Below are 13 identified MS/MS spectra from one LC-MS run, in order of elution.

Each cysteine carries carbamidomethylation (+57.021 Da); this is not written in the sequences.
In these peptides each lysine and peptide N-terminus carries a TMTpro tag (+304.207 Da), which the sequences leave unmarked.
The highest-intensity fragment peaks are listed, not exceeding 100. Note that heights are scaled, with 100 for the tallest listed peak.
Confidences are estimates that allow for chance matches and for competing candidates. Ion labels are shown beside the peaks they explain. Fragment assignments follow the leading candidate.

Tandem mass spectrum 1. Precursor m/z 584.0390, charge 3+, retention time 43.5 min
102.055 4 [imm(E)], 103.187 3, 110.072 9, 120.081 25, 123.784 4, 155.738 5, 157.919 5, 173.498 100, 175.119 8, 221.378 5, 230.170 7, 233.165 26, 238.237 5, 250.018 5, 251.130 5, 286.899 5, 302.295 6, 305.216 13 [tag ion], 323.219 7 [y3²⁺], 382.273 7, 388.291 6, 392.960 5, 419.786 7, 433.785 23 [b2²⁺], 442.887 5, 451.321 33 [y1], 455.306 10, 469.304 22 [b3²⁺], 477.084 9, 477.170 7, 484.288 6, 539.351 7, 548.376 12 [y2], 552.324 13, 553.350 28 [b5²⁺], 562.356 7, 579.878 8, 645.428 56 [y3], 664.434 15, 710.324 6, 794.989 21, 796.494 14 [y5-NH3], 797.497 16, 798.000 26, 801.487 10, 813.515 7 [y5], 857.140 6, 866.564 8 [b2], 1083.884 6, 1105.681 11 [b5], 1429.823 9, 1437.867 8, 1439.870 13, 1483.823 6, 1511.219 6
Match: KEAPAPPK, confident, 99%
Modified residues: only the fixed ones
Molecular formula: C62[13C]21H139N13[15N]6O20
Calculated monoisotopic mass: 1749.0970 Da
Protein: Large ribosomal subunit protein uL23 (Rpl23a, P62751)
Neutral mass: 1749.095 Da
Residues the ladder does not order: K1-E2, P4-A5

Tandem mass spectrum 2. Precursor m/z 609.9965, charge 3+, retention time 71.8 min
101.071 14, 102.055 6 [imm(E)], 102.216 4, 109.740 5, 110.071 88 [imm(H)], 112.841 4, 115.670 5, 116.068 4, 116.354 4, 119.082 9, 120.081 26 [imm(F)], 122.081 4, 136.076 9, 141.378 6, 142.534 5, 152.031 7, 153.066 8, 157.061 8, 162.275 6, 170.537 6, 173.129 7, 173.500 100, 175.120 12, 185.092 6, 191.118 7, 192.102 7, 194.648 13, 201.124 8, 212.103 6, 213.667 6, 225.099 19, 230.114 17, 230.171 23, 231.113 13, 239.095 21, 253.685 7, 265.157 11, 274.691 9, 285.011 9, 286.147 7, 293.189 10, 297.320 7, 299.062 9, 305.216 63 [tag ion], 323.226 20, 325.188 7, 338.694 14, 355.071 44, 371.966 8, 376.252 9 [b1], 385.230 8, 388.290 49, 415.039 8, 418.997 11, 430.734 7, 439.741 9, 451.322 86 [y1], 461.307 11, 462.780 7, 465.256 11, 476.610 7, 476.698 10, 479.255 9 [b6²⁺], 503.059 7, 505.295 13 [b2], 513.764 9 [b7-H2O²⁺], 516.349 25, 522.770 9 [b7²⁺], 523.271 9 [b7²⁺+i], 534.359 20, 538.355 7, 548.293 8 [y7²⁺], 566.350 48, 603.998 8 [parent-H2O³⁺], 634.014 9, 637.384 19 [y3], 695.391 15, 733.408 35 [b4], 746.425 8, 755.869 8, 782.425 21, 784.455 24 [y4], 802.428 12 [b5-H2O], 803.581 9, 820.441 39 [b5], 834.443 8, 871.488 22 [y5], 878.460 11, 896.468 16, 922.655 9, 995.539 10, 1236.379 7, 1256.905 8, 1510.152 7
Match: AEIDSHSFGEK, confident, 99%
Modified residues: only the fixed ones
Molecular formula: C68[13C]14H128N16[15N]4O26
Calculated monoisotopic mass: 1826.9660 Da
Protein: BCL2/adenovirus E1B 19 kDa protein-interacting protein 3 (Bnip3, O55003)
Neutral mass: 1826.968 Da
Residues the ladder does not order: I3-D4, G9-E10

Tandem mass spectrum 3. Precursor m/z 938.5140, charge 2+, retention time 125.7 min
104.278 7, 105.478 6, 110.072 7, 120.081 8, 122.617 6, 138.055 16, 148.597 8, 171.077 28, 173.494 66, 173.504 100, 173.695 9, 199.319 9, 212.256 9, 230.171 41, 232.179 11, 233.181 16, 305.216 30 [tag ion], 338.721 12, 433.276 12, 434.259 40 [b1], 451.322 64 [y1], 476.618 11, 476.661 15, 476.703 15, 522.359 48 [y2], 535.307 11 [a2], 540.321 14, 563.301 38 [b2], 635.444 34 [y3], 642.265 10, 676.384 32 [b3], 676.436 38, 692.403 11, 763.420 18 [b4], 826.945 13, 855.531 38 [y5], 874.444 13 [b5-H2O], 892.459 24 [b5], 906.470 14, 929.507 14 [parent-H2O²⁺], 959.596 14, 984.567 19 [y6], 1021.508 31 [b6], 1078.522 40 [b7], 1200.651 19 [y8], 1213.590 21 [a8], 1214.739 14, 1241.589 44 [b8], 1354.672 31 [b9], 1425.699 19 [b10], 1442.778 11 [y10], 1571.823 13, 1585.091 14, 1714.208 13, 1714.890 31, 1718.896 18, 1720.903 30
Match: EELSEEGYLAK, confident, 99%
Modified residues: only the fixed ones
Molecular formula: C71[13C]14H136N14[15N]4O28
Calculated monoisotopic mass: 1875.0123 Da
Protein: DNA (cytosine-5)-methyltransferase 1 (Dnmt1, P13864)
Neutral mass: 1875.013 Da
Residues the ladder does not order: none

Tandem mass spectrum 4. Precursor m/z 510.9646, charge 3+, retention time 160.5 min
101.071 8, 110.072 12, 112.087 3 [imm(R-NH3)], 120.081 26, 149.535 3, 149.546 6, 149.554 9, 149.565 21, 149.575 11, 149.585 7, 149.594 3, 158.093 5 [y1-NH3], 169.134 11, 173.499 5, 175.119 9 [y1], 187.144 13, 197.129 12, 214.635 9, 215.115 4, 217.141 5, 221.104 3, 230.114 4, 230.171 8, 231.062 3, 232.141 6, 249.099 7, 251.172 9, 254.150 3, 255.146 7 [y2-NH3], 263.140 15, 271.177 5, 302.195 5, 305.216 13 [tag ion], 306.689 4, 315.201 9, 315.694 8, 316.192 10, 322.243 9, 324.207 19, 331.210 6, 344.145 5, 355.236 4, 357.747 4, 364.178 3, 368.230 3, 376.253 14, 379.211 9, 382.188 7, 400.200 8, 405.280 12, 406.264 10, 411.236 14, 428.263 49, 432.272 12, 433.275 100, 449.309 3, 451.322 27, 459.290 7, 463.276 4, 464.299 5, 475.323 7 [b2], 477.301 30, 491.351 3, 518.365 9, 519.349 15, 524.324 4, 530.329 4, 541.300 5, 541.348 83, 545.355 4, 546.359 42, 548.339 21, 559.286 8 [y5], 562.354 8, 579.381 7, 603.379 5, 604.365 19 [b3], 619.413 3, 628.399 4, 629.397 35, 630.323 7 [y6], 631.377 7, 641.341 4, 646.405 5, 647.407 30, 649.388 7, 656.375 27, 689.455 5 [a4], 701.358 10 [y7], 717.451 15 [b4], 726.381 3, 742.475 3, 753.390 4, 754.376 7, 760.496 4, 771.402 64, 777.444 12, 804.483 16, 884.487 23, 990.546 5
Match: GLELLAASEAPR, probable, 90%
Modified residues: only the fixed ones
Molecular formula: C61[13C]7H116N16[15N]2O21
Calculated monoisotopic mass: 1529.8738 Da
Protein: Active regulator of SIRT1 (Rps19bp1, Q8C6B9)
Neutral mass: 1529.872 Da
Residues the ladder does not order: G1-L2, S8-P11

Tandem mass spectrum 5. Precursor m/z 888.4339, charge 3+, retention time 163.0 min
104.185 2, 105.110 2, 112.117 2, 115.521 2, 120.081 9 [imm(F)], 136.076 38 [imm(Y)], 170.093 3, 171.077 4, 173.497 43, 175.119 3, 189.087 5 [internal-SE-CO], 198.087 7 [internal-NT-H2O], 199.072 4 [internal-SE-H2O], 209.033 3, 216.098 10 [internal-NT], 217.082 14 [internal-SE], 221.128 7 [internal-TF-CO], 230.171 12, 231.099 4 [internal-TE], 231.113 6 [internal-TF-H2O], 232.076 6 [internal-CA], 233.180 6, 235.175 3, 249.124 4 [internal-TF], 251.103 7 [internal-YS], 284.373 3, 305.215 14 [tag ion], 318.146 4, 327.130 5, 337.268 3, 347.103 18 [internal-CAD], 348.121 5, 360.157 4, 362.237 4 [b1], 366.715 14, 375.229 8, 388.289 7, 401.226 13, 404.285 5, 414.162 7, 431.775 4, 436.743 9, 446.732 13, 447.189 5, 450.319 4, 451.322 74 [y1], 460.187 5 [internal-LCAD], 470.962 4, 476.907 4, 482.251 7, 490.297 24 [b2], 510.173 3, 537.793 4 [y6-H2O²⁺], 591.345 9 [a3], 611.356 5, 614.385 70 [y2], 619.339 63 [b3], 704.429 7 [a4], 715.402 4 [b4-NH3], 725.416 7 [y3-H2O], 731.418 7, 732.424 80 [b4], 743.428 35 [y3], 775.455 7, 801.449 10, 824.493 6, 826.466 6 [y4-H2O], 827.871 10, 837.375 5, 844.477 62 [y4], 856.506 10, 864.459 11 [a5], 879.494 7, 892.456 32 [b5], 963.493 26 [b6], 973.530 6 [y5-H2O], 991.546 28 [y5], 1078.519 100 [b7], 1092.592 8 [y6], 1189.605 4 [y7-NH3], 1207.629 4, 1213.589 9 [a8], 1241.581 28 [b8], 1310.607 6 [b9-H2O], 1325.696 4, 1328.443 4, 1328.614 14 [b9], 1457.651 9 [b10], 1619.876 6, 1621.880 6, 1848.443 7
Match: GQELCADYSENTFTEYK, confident, 99%
Modified residues: only the fixed ones
Molecular formula: C104[13C]14H177N23[15N]4O40S
Calculated monoisotopic mass: 2662.2718 Da
Protein: Vitamin D-binding protein (GC, Q3MHN5)
Neutral mass: 2662.280 Da
Residues the ladder does not order: none

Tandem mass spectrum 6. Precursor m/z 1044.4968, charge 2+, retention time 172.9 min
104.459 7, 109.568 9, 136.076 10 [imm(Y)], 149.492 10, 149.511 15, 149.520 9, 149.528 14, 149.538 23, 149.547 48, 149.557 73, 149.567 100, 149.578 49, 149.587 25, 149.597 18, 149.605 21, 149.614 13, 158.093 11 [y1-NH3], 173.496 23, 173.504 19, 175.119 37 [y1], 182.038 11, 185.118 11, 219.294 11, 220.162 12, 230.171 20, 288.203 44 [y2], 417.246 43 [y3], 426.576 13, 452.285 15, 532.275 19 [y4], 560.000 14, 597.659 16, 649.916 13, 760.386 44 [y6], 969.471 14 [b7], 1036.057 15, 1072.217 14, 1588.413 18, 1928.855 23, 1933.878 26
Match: GEYGNSGIMDEVDELR, probable, 90%
Modified residues: only the fixed ones
Molecular formula: C81[13C]7H139N21[15N]2O33S
Calculated monoisotopic mass: 2086.9802 Da
Protein: Filamin A-interacting protein 1-like (Filip1l, Q6P6L0)
Neutral mass: 2086.979 Da
Residues the ladder does not order: G1-G7, I8-D10, E11-V12

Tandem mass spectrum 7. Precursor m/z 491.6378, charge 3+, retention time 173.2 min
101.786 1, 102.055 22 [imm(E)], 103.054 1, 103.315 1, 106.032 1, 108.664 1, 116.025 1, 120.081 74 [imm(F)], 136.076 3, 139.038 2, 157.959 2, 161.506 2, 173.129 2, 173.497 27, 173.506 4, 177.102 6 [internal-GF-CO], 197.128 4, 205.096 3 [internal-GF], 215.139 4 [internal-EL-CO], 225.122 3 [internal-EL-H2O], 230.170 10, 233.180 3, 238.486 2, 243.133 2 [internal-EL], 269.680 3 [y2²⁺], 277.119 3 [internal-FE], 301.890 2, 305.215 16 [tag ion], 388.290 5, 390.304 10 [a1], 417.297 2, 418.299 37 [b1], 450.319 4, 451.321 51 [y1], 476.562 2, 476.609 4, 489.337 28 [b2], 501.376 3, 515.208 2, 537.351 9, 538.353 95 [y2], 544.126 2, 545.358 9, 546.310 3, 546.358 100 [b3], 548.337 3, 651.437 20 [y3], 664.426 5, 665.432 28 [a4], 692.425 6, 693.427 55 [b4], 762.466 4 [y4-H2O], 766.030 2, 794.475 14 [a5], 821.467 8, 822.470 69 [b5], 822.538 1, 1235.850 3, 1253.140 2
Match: LAGFELSK, confident, 99%
Modified residues: only the fixed ones
Molecular formula: C56[13C]14H115N11[15N]4O18
Calculated monoisotopic mass: 1471.8896 Da
Protein: Mixed lineage kinase domain-like protein (Mlkl, Q9D2Y4)
Neutral mass: 1471.892 Da
Residues the ladder does not order: none

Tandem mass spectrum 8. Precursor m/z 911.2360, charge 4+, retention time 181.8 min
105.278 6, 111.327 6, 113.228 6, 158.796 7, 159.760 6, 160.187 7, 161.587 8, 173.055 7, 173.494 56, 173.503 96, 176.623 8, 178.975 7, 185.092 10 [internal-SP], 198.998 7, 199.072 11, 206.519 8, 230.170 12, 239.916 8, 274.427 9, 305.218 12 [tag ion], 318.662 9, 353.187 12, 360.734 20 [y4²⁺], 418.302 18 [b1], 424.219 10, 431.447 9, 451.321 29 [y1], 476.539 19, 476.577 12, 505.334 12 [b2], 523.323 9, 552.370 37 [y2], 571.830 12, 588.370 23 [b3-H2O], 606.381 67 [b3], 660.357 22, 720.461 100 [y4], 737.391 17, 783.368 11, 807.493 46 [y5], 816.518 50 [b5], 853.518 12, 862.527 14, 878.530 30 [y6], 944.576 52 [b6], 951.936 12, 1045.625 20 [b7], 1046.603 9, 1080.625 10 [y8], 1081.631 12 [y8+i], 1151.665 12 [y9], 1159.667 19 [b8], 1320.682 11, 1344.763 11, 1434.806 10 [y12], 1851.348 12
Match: LSTPLQTNCTASESVVQSPSVATTASPATK, confident, 99%
Modified residues: only the fixed ones
Molecular formula: C142[13C]14H263N37[15N]4O55S
Calculated monoisotopic mass: 3640.9115 Da
Protein: Aminoacyl tRNA synthase complex-interacting multifunctional protein 1 (Aimp1, P31230)
Neutral mass: 3640.915 Da
Residues the ladder does not order: P4-L5, C9-S18, P19-V21, P27-A28

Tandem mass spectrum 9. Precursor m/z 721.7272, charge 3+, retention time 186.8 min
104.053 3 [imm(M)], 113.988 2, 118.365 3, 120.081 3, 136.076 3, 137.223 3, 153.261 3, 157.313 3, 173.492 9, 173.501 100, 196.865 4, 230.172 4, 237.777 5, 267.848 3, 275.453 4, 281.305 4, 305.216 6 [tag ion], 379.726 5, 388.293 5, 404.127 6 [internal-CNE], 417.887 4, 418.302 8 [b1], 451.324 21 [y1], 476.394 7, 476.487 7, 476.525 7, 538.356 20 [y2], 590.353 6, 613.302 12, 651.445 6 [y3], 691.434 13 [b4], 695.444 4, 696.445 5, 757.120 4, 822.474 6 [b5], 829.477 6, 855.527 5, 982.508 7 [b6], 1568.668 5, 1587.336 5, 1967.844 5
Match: LTTAMCNEVTSLSK, confident, 99%
Modified residues: only the fixed ones
Molecular formula: C79[13C]14H161N19[15N]4O30S2
Calculated monoisotopic mass: 2162.1572 Da
Protein: Protein Noxp20 (Fam114a1, Q9D281)
Neutral mass: 2162.160 Da
Residues the ladder does not order: T2-A4, N7-S11

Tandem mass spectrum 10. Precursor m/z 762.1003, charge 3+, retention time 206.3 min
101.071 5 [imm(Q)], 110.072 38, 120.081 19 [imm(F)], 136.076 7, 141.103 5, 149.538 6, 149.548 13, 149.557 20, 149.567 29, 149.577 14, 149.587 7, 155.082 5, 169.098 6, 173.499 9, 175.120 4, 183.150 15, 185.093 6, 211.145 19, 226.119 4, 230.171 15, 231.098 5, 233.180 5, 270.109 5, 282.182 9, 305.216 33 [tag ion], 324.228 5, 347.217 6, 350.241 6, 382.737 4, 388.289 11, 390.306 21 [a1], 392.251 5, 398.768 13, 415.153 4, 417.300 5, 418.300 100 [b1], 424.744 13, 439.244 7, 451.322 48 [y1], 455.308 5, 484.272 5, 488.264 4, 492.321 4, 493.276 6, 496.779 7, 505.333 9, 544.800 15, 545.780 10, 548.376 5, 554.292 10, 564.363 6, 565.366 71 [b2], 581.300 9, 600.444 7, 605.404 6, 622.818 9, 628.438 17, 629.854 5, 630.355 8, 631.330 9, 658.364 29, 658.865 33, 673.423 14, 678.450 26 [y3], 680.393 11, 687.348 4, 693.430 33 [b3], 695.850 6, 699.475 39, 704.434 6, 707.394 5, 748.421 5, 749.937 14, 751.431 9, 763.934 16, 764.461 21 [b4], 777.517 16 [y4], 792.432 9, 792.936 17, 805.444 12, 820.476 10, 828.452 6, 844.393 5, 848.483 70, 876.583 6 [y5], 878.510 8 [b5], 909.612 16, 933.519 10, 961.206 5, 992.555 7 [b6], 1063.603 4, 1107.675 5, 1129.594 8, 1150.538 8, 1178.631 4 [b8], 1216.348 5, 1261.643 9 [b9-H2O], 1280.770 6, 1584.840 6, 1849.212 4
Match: IFQANNDATEVVLNK, confident, 99%
Modified residues: only the fixed ones
Molecular formula: C89[13C]14H168N22[15N]4O31
Calculated monoisotopic mass: 2283.2720 Da
Protein: Neuropilin-2 (Nrp2, O35375)
Neutral mass: 2283.279 Da
Residues the ladder does not order: D7-A8, T9-E10, L13-N14

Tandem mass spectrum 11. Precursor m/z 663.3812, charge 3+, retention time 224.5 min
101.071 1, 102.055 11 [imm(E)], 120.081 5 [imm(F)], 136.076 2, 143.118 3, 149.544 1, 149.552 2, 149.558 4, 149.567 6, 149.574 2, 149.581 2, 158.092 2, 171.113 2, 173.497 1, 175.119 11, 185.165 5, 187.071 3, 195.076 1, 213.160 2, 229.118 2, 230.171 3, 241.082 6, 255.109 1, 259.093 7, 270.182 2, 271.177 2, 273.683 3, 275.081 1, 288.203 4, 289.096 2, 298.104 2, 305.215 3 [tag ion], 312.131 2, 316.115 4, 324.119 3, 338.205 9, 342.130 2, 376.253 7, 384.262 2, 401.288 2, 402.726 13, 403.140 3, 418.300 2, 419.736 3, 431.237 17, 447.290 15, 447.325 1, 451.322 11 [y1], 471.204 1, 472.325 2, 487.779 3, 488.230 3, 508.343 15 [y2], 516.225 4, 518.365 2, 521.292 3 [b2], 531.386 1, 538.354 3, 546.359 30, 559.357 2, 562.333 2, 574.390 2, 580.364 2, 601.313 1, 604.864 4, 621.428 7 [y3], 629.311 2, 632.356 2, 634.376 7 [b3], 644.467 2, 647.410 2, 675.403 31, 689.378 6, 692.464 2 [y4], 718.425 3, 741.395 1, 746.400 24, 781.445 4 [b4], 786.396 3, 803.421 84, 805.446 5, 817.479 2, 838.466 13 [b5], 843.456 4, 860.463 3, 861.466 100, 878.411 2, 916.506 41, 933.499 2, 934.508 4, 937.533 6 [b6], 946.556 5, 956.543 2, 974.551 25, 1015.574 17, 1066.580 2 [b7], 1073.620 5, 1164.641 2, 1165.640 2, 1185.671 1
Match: TDIFGVEETAIGK, probable, 90%
Modified residues: only the fixed ones
Molecular formula: C77[13C]14H148N16[15N]4O28
Calculated monoisotopic mass: 1987.1123 Da
Protein: Splicing factor 3A subunit 1 (Sf3a1, Q8K4Z5)
Neutral mass: 1987.122 Da
Residues the ladder does not order: T1-D2, E8-T9

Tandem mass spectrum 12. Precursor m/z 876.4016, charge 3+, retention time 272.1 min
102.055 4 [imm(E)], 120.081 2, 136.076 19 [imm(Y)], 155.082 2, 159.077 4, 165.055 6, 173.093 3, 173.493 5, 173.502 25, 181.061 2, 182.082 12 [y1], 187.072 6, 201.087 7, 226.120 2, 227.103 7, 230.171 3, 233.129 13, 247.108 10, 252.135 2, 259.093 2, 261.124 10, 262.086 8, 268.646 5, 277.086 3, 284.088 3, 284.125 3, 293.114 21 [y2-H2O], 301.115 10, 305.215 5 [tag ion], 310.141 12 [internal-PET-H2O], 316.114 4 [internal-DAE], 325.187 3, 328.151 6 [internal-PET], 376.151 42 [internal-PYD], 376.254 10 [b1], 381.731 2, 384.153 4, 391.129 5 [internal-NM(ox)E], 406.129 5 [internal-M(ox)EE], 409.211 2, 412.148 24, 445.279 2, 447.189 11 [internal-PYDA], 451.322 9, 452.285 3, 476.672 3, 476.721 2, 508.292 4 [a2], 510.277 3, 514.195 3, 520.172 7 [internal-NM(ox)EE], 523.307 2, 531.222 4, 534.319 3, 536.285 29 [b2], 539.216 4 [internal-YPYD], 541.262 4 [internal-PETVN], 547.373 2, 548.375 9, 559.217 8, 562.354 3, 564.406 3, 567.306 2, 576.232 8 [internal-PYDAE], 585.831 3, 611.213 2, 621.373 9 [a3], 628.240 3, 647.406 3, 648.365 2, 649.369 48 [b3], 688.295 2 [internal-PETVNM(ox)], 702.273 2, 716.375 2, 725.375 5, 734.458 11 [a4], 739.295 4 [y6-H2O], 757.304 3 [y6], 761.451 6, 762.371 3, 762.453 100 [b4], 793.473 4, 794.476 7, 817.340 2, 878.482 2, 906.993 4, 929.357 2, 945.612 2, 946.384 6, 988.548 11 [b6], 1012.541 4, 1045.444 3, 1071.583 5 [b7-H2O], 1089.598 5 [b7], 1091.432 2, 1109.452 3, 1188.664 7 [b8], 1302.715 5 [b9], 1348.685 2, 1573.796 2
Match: ACLLPETVNM(ox)EEYPYDAEY, confident, 99%
Modified residues: oxidation on M10
Molecular formula: C110[13C]7H172N22[15N]2O40S2
Calculated monoisotopic mass: 2626.1780 Da
Protein: Aldose reductase-related protein 2 (Akr1b8, P45377)
Neutral mass: 2626.183 Da
Residues the ladder does not order: P5-E6, M10-Y13, P14-E18

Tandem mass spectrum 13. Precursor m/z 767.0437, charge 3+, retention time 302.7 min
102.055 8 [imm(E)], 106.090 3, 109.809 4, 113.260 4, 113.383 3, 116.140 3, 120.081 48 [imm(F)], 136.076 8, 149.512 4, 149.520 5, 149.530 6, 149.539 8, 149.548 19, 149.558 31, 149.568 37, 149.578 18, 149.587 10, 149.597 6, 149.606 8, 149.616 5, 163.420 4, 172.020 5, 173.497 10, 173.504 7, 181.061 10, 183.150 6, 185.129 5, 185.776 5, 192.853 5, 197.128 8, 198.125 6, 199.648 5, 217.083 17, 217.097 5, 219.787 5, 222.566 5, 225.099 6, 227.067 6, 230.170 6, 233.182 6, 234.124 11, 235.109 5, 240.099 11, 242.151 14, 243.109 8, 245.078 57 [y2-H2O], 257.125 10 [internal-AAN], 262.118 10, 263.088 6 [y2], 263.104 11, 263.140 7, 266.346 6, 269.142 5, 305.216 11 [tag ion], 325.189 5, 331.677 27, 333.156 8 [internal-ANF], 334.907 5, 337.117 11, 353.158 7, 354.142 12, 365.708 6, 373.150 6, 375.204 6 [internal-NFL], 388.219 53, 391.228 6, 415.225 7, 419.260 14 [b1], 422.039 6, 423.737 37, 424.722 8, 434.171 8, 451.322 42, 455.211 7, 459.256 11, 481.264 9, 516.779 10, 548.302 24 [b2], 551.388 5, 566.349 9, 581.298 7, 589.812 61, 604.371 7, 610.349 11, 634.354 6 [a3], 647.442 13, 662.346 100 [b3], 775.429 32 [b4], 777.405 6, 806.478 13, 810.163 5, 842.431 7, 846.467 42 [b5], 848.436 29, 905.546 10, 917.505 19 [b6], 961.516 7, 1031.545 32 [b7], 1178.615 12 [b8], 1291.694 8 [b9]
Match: NENLAANFLLQQNFDED, confident, 99%
Modified residues: only the fixed ones
Molecular formula: C94[13C]7H152N24[15N]2O35
Calculated monoisotopic mass: 2298.1089 Da
Protein: UV excision repair protein RAD23 homolog B (Rad23b, P54728)
Neutral mass: 2298.109 Da
Residues the ladder does not order: L10-D15, E16-D17

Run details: The biological source of the sample is Mus musculus. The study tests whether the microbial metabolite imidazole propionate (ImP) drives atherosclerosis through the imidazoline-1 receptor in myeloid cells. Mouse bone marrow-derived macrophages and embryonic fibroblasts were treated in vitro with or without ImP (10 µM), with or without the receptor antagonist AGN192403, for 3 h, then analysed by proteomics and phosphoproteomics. Cells lysed in 2% SDS/TCEP buffer with protease and phosphatase inhibitors, boiled, clarified; protein digested and analysed by LC-MS/MS on an Orbitrap Fusion, likely isobaric-labelled multiplexes with peptide fractions. The enzyme used for digestion was trypsin. Instrument: Orbitrap Fusion, HCD.